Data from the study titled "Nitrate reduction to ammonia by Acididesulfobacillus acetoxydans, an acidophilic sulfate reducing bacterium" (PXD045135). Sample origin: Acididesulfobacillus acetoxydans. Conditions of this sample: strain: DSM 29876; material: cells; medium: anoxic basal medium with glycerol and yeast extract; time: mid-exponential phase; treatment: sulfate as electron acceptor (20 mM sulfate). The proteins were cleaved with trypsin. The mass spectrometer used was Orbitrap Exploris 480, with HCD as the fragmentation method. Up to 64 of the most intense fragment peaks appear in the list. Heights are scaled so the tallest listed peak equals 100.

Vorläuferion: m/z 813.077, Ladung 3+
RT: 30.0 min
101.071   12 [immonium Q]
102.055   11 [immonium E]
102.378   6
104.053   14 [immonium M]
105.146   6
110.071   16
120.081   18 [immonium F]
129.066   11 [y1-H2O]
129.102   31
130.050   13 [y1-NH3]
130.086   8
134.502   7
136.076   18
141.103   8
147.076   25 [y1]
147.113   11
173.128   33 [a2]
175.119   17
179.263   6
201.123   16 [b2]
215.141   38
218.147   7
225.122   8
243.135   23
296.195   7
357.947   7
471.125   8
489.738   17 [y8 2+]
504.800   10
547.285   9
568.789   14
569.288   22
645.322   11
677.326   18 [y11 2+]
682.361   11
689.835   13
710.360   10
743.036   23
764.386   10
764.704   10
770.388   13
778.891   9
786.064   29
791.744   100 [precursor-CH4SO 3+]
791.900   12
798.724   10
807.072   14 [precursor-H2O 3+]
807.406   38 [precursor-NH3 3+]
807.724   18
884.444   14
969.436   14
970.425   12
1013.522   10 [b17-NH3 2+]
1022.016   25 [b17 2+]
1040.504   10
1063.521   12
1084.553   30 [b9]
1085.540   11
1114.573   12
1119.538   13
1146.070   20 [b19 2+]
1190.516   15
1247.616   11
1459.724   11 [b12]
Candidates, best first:
#1 TVEIREIQDFLDKRSPDTM(+15.99)Q (90%)
Mods: oxidation on M19
Formula: C103H169N29O37S
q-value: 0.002
Source protein: Uncharacterized protein (DEACI_0532, A0A8S0X3Q8)
Order not shown by the fragments: T1-V2, E3-D9, F10-D12, K13-D17, T18-M19